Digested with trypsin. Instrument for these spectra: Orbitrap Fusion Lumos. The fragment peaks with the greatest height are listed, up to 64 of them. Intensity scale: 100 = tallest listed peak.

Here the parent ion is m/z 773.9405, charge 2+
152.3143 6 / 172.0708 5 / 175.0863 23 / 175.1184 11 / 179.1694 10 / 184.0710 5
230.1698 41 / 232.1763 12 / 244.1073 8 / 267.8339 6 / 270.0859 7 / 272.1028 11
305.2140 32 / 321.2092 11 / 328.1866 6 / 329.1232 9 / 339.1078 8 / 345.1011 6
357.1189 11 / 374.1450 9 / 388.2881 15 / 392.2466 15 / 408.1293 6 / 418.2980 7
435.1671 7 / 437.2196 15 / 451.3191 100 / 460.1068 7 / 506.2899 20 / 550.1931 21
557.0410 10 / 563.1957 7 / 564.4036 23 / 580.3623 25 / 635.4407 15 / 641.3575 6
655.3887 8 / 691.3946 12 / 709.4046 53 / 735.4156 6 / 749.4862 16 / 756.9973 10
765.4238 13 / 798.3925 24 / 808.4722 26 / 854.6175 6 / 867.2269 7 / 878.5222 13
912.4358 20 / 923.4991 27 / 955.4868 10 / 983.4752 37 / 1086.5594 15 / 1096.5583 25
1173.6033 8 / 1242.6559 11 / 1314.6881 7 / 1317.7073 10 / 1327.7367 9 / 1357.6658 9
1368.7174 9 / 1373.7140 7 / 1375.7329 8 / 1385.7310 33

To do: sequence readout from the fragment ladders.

Precursor neutral mass is 1545.866 Da (m/z 773.9405, charge state 2+).

y ions, from the C-terminus, starting at water plus a proton (19.018):
y1 451.3191: +432.3013 = K(+304.21)
y2 564.4036: +113.0845 = L/I
y3 635.4407: +71.0371 = A
y4 749.4862: +114.0455 = N
y5 878.5222: +129.0360 = E
Whole peptide (MH+) minus the last y ion: 668.35 = a stretch that the mass alone does not identify

b ions: N-terminus first, starting mass one proton (1.007):
b1 392.2466: +391.2393 = S with the terminal +304.21
b2 506.2899: +114.0433 = N
b4 798.3925: +292.1026 = a gap (could be E + Y, in either order)
b5 912.4358: +114.0433 = N
b6 983.4752: +71.0394 = A
b7 1096.5583: +113.0831 = L/I
Subtracting water and the last b ion from MH+: 432.30 = K(+304.21)

b 506.2899 plus y 878.5222 differs from the neutral mass plus two protons by 163.07 = Y

This spectrum was matched to [+304.2071]-SNYENALK[+304.2071], which has a computed mass of 1545.865 Da. The mass differences alone cannot distinguish L from I.

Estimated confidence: very strong, 99%
Fragment ions: {"451.3191": "y(1)", "564.4036": "y(2)", "635.4407": "y(3)", "749.4862": "y(4)", "878.5222": "y(5)", "392.2466": "b(1)", "506.2899": "b(2)", "798.3925": "b(4)", "912.4358": "b(5)", "983.4752": "b(6)", "1096.5583": "b(7)", "641.3575": "a(3)", "765.4238": "parent-NH3^2", "305.2140": "whole tag"}